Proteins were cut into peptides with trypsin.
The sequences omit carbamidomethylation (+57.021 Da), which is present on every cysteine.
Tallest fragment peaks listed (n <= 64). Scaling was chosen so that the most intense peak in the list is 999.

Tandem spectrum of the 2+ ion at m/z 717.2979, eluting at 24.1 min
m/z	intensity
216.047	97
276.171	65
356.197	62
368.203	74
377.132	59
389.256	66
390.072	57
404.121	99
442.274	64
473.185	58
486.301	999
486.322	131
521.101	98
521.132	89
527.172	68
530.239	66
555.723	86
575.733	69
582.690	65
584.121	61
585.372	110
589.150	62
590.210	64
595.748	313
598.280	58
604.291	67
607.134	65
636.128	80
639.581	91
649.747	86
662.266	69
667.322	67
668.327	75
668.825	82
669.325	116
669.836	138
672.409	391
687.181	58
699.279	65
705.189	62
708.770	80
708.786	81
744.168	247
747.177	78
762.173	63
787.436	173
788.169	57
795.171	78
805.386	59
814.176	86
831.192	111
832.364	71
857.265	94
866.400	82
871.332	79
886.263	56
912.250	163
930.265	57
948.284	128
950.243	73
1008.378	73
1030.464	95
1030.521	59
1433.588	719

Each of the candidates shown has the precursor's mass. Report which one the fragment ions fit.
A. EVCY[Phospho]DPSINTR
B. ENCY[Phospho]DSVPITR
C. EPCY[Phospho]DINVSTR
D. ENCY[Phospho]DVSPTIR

Chosen: B (ENCY[Phospho]DSVPITR).

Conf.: 99%
Assignments: {"y2": 276.171, "y3": 389.256, "b3": 404.121, "y4": 486.301, "y5": 585.372, "y9++": 595.748, "y6": 672.409, "precursor-NH3++": 708.786, "b5-H2O": 744.168, "b5": 762.173, "y7": 787.436, "b6-H2O": 831.192, "b7-H2O": 930.265, "b7": 948.284, "y8": 1030.464, "precursor": 1433.588}